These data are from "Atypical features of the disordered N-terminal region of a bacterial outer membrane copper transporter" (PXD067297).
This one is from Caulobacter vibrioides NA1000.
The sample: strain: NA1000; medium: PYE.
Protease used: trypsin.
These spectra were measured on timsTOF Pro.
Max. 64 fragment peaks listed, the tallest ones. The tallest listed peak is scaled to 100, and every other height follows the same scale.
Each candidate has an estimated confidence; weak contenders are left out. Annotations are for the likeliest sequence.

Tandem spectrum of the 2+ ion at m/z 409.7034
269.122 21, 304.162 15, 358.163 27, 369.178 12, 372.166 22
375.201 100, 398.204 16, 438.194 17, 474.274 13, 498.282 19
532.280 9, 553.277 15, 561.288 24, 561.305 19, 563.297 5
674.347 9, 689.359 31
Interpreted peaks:
y2 304.162
y3 375.201
y4 474.274
y5 561.305
y6 689.359
What it could be:
  EQSVAER (prob. 99%)
Molecular formula: C32H55N11O14
Mass error: -0.9 ppm
Source protein: Methyl-accepting chemotaxis protein (CCNA_01465, A0A0H3C800)
Species: Caulobacter vibrioides
Precursor neutral mass: 817.392 Da
Order not fixed by the main ion series: E6-R7